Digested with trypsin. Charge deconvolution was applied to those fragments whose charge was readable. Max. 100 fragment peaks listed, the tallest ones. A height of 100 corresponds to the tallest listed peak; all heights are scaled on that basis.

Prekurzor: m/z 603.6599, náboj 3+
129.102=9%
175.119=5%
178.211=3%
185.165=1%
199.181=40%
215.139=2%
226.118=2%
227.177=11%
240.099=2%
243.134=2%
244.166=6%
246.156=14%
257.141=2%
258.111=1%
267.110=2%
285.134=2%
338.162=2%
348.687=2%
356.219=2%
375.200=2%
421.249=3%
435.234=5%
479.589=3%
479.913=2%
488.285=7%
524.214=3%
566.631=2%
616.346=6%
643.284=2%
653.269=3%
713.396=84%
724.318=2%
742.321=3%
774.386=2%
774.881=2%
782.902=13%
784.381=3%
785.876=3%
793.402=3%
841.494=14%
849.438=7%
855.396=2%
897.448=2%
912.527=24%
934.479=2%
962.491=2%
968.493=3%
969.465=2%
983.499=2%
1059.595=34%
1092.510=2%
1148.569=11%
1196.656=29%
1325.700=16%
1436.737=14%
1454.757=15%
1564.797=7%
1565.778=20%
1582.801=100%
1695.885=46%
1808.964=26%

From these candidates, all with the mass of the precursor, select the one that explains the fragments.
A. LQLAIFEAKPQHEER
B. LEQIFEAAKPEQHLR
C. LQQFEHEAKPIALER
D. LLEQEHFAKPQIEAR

D (LLEQEHFAKPQIEAR).

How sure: high, 99%
Peak identities:
m/z 175.12: y1
m/z 199.18: a2
m/z 215.14: internal-LE-CO
m/z 226.12: internal-PQ
m/z 227.18: b2
m/z 240.10: internal-EQ-H2O
m/z 243.13: internal-LE
m/z 246.16: y2
m/z 257.14: internal-HF-CO
m/z 258.11: internal-EQ
m/z 267.11: internal-EH
m/z 285.13: internal-HF
m/z 348.69: y6-NH3^2+
m/z 356.22: b3
m/z 375.20: y3
m/z 421.25: y7^2+
m/z 488.29: y4
m/z 524.21: internal-EQEH
m/z 616.35: y5
m/z 713.40: y6
m/z 782.90: y13-H2O^2+
m/z 841.49: y7
m/z 897.45: b7
m/z 912.53: y8
m/z 968.49: b8
m/z 1059.60: y9
m/z 1196.66: y10
m/z 1325.70: y11
m/z 1436.74: y12-NH3
m/z 1564.80: y13-H2O
m/z 1565.78: y13-NH3
m/z 1582.80: y13
m/z 1695.89: y14
m/z 1808.96: p